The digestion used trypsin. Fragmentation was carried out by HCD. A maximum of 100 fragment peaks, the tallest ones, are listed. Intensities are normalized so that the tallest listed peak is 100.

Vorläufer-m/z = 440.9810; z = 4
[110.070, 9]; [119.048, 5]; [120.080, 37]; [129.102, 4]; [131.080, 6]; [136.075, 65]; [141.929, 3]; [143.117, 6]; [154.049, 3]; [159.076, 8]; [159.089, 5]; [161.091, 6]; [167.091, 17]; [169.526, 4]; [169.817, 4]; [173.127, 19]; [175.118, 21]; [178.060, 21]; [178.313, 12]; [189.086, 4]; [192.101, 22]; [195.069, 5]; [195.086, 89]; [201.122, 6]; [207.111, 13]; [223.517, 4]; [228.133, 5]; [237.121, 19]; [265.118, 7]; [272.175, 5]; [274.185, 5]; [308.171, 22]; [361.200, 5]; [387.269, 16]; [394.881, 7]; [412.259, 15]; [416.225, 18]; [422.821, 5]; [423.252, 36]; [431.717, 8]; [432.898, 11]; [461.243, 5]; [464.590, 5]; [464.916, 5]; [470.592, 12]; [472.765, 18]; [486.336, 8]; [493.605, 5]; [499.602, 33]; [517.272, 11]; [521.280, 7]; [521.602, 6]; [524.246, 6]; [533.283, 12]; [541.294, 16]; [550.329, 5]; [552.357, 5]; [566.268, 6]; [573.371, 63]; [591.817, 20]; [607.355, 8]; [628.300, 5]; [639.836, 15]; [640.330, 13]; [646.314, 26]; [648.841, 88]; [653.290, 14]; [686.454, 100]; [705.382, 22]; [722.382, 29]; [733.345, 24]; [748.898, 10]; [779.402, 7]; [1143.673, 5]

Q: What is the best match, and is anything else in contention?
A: YTSINTHLGVEQSRR
Confidence in the match: very strong, 99%

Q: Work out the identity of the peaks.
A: H immonium = 110.07 | Y immonium = 136.08 | y1 = 175.12 | a2 = 237.12 | b2 = 265.12 | int. HLG = 308.17 | y9+++ = 361.20 | y10+++ = 394.88 | y7++ = 416.23 | y11+++ = 432.90 | y12+++ = 470.59 | y8++ = 472.77 | y13+++ = 499.60 | y14+++ = 533.28 | y9++ = 541.29 | y10++ = 591.82 | y11-H2O++ = 639.84 | y11-NH3++ = 640.33 | y11++ = 648.84 | y12++ = 705.38 | y13++ = 748.90

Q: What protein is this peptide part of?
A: non-specific serine/threonine protein kinase (RHTO0S_08e02432g, A0A061B0U4, Rhodotorula toruloides), residues 179 to 193; number of other genes with the same peptide: 3.

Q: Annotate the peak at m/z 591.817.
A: m/z 591.817 is y10++: the last 10 residues (THLGVEQSRR), charge 2+.